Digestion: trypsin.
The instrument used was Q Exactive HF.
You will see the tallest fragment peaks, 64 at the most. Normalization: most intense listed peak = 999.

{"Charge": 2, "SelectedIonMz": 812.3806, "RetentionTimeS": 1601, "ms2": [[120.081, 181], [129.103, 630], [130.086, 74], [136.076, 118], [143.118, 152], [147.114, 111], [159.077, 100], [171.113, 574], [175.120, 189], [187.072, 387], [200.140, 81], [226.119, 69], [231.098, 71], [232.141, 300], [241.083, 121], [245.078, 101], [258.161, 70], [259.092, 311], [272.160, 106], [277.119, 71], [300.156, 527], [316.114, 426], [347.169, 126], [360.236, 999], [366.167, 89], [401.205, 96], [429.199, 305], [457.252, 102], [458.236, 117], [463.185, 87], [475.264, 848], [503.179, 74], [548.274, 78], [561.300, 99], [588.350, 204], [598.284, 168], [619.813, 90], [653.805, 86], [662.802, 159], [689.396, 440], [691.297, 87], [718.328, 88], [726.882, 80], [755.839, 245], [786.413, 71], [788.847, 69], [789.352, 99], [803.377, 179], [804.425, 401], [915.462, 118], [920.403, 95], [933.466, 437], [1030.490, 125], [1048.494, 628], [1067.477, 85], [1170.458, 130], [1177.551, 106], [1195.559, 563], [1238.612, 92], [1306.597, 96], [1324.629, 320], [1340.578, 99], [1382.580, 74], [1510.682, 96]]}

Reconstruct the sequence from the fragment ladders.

For the precursor at m/z 812.3806 in charge state 2+, the neutral mass is 1622.747 Da.

With water plus a proton (19.018) as the starting point, the y ladder from the C-terminus reads:
y1 147.114: +128.096 = K
y3 360.236: +213.122 = a gap consistent with G + R, or N + V
y4 475.264: +115.028 = D
y5 588.350: +113.086 = L/I
y6 689.396: +101.046 = T
y7 804.425: +115.029 = D
y8 933.466: +129.041 = E
y9 1048.494: +115.028 = D
y10 1195.559: +147.065 = F
y(n) 1510.682: +315.123 = a gap consistent with E + W
Final y -> MH+: 113.07 = L/I

b ladder from the N-terminus, baseline proton = 1.007:
b2 171.113: +170.106 = a gap consistent with A + V, or G + L/I
b3 300.156: +129.043 = E
b4 429.199: +129.043 = E
b6 691.297: +262.098 = a gap consistent with D + F, or M + M

Given the precursor mass, the b ion at 171.113 and the y ion at 1510.682 break bonds that are 57.03 apart: G

Putting the steps together: LGEEFDEDTLD<213.122>K. This is not a full sequence. Any L could be I.

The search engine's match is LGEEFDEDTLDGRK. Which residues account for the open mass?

- GR: calculated 213.123, observed 213.122
Peptide mass: 1622.742 Da (calculated).

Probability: 99%
Peak identities: immonium F = 120.081 | y1-H2O = 129.103 | y1-NH3 = 130.086 | a2 = 143.118 | y1 = 147.114 | internal GE-CO = 159.077 | b2 = 171.113 | internal GE = 187.072 | internal EE-CO = 231.098 | internal EE-H2O = 241.083 | internal DE = 245.078 | internal EE = 259.092 | a3 = 272.160 | internal EF = 277.119 | b3 = 300.156 | internal GEE = 316.114 | y3 = 360.236 | a4 = 401.205 | b4 = 429.199 | y4-H2O = 457.252 | y4-NH3 = 458.236 | internal GEEF = 463.185 | y4 = 475.264 | y5 = 588.350 | y10 2+ = 598.284 | y11-H2O 2+ = 653.805 | y11 2+ = 662.802 | y6 = 689.396 | b6 = 691.297 | y12-H2O 2+ = 718.328 | y13 2+ = 755.839 | y7-H2O = 786.413 | precursor-H2O 2+ = 803.377 | y7 = 804.425 | y8-H2O = 915.462 | y8 = 933.466 | y9-H2O = 1030.490 | y9 = 1048.494 | y10-H2O = 1177.551 | y10 = 1195.559 | y11-H2O = 1306.597 | y13 = 1510.682